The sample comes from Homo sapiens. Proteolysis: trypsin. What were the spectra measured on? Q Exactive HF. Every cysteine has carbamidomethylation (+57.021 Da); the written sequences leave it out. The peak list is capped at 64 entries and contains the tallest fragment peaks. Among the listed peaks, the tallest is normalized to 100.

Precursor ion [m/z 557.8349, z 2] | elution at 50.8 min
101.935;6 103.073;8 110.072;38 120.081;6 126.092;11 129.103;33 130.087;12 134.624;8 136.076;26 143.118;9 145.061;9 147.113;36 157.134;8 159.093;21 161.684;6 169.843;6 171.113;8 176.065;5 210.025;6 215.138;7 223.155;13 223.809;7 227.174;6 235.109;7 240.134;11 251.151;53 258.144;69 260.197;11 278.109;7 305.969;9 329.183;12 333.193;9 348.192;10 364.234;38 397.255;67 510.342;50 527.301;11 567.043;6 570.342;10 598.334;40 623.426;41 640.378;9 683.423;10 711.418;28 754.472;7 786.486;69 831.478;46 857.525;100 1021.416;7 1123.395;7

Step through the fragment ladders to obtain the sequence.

Precursor m/z 557.8349 at 2+ works out to 1113.655 Da neutral mass.

In the y series, reading runs from the C-terminus and begins at water plus a proton (19.018):
y1 147.113: +128.095 = K
y2 260.197: +113.084 = L/I
y3 397.255: +137.058 = H
y4 510.342: +113.087 = L/I
y5 623.426: +113.084 = L/I
y6 786.486: +163.060 = Y
y7 857.525: +71.039 = A
Gap between the last y ion and the whole peptide (MH+): 257.14 = a gap (could be E + K, or R + T, in either order)

b series, read from the N-terminus, beginning at a proton (1.007):
b2 145.061: +144.054 = a gap (could be G + S, in either order)
b3 258.144: +113.083 = L/I
b4 329.183: +71.039 = A

Together the steps give {144.054}LAYLLHLK, with each open stretch written as its mass. Mass does not tell L from I, so L stands for either.

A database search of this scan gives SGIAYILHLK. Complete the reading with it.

144.054: SG, 144.053 by calculation
Its calculated mass is 1113.655 Da, and the precursor gives 1113.655.

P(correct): 99%
Marked peaks: immonium H at 110.072, y1-H2O+ at 129.103, y1-NH3+ at 130.087, immonium Y at 136.076, int GI-CO at 143.118, b2+ at 145.061, y1+ at 147.113, int GI at 171.113, int LH-CO at 223.155, int IL at 227.174, int AY at 235.109, b3-H2O+ at 240.134, int LH at 251.151, b3+ at 258.144, y2+ at 260.197, b4+ at 329.183, int IAY at 348.192, int ILH at 364.234, y3+ at 397.255, y4+ at 510.342, int YILH at 527.301, y5+ at 623.426, y6+ at 786.486, y7+ at 857.525